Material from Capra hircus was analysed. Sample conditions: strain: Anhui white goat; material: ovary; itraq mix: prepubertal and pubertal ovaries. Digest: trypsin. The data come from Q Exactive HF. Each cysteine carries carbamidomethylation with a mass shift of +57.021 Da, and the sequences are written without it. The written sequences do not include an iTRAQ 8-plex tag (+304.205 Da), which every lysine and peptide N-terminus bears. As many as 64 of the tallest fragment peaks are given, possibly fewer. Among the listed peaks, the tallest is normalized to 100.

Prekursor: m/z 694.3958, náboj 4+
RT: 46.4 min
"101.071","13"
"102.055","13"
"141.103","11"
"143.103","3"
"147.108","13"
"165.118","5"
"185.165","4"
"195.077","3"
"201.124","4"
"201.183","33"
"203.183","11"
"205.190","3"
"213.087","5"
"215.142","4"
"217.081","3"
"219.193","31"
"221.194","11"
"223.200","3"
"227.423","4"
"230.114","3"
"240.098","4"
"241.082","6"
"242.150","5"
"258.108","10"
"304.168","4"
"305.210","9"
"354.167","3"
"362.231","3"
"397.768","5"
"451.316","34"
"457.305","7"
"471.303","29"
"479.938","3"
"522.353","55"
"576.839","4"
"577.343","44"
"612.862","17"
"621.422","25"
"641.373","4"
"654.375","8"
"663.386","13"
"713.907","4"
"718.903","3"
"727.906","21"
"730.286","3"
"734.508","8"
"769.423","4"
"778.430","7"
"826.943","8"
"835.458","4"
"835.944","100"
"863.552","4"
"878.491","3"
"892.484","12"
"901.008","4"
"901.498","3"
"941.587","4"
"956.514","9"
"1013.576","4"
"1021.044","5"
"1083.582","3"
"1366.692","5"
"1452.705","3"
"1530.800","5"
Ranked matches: {"GKFPDATETDLQELVAK": "99%"}
Molecular formula: C103[13C]21H204N29[15N]3O38
Monoisotopic mass: 2773.5630 Da
Mass error: -3.2 ppm
Explained intensity: 69%
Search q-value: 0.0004
Matched peaks: 101.071 = imm. Q | 102.055 = imm. E | 213.087 = PD internal | 217.081 = TD internal | 230.114 = QE-CO internal | 240.098 = QE-H2O internal | 242.150 = LQ internal | 258.108 = QE internal | 305.210 = whole tag | 362.231 = b1+ | 397.768 = b2++ | 451.316 = y1+ | 471.303 = b3++ | 522.353 = y2+ | 577.343 = b5++ | 612.862 = b6++ | 621.422 = y3+ | 654.375 = b7-H2O++ | 663.386 = b7++ | 718.903 = b8-H2O++ | 727.906 = b8++ | 734.508 = y4+ | 769.423 = b9-H2O++ | 778.430 = b9++ | 826.943 = b10-H2O++ | 835.944 = b10++ | 863.552 = y5+ | 892.484 = b11++ | 956.514 = b12++ | 1021.044 = b13++